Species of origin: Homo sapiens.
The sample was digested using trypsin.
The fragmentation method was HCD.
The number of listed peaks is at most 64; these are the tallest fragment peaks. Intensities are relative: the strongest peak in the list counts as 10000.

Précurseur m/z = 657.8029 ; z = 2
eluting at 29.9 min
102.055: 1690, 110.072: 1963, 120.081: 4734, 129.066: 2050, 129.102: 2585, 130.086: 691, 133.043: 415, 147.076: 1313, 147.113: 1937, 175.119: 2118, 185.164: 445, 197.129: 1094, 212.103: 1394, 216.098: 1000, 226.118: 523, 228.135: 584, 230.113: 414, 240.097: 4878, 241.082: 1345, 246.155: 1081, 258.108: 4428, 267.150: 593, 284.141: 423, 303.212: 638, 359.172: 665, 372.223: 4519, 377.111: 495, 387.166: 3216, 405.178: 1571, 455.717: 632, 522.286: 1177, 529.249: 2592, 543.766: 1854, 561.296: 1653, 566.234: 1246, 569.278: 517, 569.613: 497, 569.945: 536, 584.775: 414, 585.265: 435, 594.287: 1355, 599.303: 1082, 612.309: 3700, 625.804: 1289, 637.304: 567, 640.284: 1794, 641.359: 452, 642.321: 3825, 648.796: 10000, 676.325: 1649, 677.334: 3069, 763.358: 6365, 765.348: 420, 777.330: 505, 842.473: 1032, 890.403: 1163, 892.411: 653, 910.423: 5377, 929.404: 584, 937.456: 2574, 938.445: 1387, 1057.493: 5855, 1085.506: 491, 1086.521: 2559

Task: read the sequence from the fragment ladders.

Precursor (2+) at m/z 657.8029: neutral mass 1313.591 Da.

With water plus a proton (19.018) as the starting point, the y ladder from the C-terminus reads:
y1 147.113: +128.095 = K
y2 303.212: +156.099 = R
y4 561.296: +258.084 = a mass that would fit E + E
y5 676.325: +115.029 = D
y6 763.358: +87.033 = S
y7 910.423: +147.065 = F
y8 1057.493: +147.070 = F
Gap from the last y ion to MH+: 257.11 = perhaps A + W, or E + Q (order unknown)

Here is the b series, read from the N-terminus and starting from a proton (1.007):
b2 258.108: +257.101 = perhaps A + W, or C(+57.02) + P, or E + Q (order unknown)
b3 405.178: +147.070 = F

Reading, N- to C-terminus: [257.101 Da]FFSD[258.084 Da]RK (unresolved stretches are given as masses).

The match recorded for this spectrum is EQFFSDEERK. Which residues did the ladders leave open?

- EQ: calculated 257.101, observed 257.101
- EE: calculated 258.085, observed 258.084
Peptide mass: 1313.589 Da (calculated).

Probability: 0.99
Labelled peaks: 147.11 y1+, 303.21 y2+, 561.30 y4+, 676.33 y5+, 763.36 y6+, 910.42 y7+, 455.72 y7++, 1057.49 y8+, 529.25 y8++, 258.11 b2+, 405.18 b3+, 129.10 y1-H2O+, 130.09 y1-NH3+, 892.41 y7-H2O+, 240.10 b2-H2O+, 241.08 b2-NH3+, 387.17 b3-H2O+, 102.06 a1+, 230.11 a2+, 648.80 precursor-H2O++, 120.08 immonium F